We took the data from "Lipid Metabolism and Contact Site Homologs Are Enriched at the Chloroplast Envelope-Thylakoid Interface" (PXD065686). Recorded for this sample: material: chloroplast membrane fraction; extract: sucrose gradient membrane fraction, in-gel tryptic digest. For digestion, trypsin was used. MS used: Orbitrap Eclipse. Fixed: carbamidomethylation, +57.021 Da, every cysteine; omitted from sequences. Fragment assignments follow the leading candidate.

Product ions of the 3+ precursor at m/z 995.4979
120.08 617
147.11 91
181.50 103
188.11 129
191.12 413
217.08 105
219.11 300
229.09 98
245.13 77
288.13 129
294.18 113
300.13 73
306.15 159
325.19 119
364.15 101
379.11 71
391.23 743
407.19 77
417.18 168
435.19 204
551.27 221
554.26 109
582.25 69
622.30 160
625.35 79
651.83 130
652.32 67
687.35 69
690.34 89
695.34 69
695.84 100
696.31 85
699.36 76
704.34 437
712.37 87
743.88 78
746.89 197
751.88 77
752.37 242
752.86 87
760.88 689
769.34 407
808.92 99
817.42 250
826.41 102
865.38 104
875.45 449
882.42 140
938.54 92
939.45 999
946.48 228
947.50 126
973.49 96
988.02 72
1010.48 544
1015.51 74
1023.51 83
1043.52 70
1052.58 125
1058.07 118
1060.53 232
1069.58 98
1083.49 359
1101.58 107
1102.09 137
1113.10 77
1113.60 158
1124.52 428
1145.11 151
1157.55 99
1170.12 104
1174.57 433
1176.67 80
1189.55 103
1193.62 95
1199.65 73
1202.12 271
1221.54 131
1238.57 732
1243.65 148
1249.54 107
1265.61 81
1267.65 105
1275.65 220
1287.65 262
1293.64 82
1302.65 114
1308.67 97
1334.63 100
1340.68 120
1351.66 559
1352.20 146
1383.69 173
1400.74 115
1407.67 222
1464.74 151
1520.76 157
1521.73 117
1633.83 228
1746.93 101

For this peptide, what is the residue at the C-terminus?
Lysine [K].

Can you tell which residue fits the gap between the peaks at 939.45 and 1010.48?
The step is 71.03; alanine (A) has residue mass 71.04 and matches it.

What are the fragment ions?
y1 at 147.11; y2 at 294.18; y3 at 391.23; y4 at 551.27; y5 at 622.30; y6 at 769.34; y7 at 882.42; y8 at 939.45; y9 at 1010.48; y10 at 1124.52; y11 at 1238.57; y12 at 1351.66; y13 at 1464.74; y19++ at 1058.07; y20++ at 1101.58; y21++ at 1145.11; y22++ at 1202.12; y23++ at 1275.65; y25++ at 1383.69; y26+++ at 946.48; b2 at 219.11; b3 at 306.15; b4 at 435.19; b5 at 582.25; b10 at 1083.49; b12 at 1293.64; b13 at 1407.67; b13++ at 704.34; b14 at 1520.76; b14++ at 760.88; b15 at 1633.83; b15++ at 817.42; b16 at 1746.93; b18++ at 988.02; b19++ at 1023.51; y7-NH3 at 865.38; y8-CH4SO at 875.45; y10-CH4SO at 1060.53; y10-NH3++ at 554.26; y11-CH4SO at 1174.57; y11-NH3 at 1221.54; y12-NH3 at 1334.63; y13-CH4SO at 1400.74; y20-CH4SO++ at 1069.58; y21-CH4SO++ at 1113.10; y22-CH4SO++ at 1170.12; y22-NH3++ at 1193.62; y23-CH4SO++ at 1243.65; b3-H2O at 288.13; b4-H2O at 417.18; b13-H2O++ at 695.34; b13-NH3++ at 695.84; b14-H2O++ at 751.88; b14-NH3++ at 752.37; b15-NH3++ at 808.92; b20-NH3++ at 1043.52; a2 at 191.12; a4 at 407.19; int(SE) at 217.08; int(NN) at 229.09; int(PF) at 245.13; int(NNA) at 300.13; int(PLN) at 325.19; int(SEF) at 364.15; int(M[Oxidation]AC) at 379.11; imm(F) at 120.08; y21-CH4SO++ M+1 at 1113.60

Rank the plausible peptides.
FASEFNSSGRPLNILINNAGIM[Oxidation]ACPFK (99%)